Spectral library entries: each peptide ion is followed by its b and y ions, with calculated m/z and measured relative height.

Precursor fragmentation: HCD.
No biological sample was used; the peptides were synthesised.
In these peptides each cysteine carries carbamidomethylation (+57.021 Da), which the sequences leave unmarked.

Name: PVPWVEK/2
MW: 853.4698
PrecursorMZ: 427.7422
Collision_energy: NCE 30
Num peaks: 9
147.113 8 y1
197.128 27 b2
276.155 6 y2
294.181 2 b3
329.682 24 y5^2+
375.224 20 y3
561.303 11 y4
658.356 100 y5
757.424 7 y6

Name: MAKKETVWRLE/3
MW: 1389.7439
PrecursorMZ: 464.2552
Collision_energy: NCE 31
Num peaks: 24
148.060 13 y1
203.085 7 b2
261.145 2 y2
294.662 2 b5^2+
302.166 2 y4^2+
331.180 2 b3
345.186 2 b6^2+
351.700 3 y5^2+
394.720 5 b7^2+
417.246 14 y3
459.275 2 b4
487.760 1 b8^2+
530.793 17 y8^2+
565.811 4 b9^2+
588.317 5 b5
594.840 31 y9^2+
603.325 100 y4
622.353 6 b10^2+
630.359 61 y10^2+
689.365 4 b6
702.393 20 y5
803.441 14 y6
932.484 15 y7
1060.579 8 y8

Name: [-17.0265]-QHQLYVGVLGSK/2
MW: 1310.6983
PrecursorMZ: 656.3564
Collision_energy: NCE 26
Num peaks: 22
147.113 6 y1
234.145 6 y2
249.098 63 b2
291.166 23 y3
377.157 100 b3
404.250 25 y4
490.241 67 b4
503.319 5 y5
532.311 6 y10^2+
560.340 54 y6
600.840 3 y11^2+
653.304 41 b5
659.409 52 y7
752.373 18 b6
809.394 9 b7
822.472 79 y8
908.462 9 b8
935.556 51 y9
1021.547 4 b9
1063.615 32 y10
1078.568 1 b10
1165.600 1 b11